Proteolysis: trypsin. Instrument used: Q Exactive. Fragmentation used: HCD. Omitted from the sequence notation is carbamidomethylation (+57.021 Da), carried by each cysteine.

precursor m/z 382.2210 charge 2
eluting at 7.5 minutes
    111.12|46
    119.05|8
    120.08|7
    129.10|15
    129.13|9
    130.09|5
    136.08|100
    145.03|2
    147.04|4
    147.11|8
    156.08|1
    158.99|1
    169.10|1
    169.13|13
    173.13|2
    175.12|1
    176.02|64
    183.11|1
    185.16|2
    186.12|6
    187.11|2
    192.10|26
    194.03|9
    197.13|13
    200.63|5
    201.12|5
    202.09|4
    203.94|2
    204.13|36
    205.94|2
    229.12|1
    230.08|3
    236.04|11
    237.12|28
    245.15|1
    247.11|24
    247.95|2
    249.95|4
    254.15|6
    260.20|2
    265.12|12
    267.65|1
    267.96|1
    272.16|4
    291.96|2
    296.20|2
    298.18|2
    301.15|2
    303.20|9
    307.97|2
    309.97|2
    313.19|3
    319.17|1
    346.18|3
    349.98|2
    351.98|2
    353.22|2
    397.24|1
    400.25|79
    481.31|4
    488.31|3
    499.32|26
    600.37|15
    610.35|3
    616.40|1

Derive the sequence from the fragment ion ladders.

From precursor m/z 382.2210 and charge 2+, the neutral mass comes to 762.427 Da.

Reading the y ions from the C-terminus, with water plus a proton (19.018) as the start:
y1 147.11: +128.09 = K
y2 204.13: +57.02 = G
y3 303.20: +99.07 = V
y4 400.25: +97.05 = P
y5 499.32: +99.07 = V
y6 600.37: +101.05 = T
Between the last y ion and the whole peptide (MH+): 163.06 = Y

Peptide matched to the spectrum: YTVPVGK, computed mass 762.428 Da.

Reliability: 99%
Marked peaks:
- 136.08: imm. Y
- 400.25: y4+
- 204.13: y2+
- 237.12: a2+
- 499.32: y5+
- 247.11: b2-H2O+
- 129.10: y1-H2O+
- 600.37: y6+
- 197.13: internal VP
- 169.13: internal VP-CO
- 265.12: b2+
- 303.20: y3+
- 147.11: y1+
- 186.12: y2-H2O+
- 254.15: internal PVG
- 130.09: y1-NH3+
- 200.63: y4++
- 201.12: internal TV
- 346.18: b3-H2O+
- 173.13: internal TV-CO
- 296.20: internal VPV
- 353.22: internal VPVG
- 298.18: internal TVP
- 187.11: y2-NH3+
- 183.11: internal TV-H2O
- 397.24: internal TVPV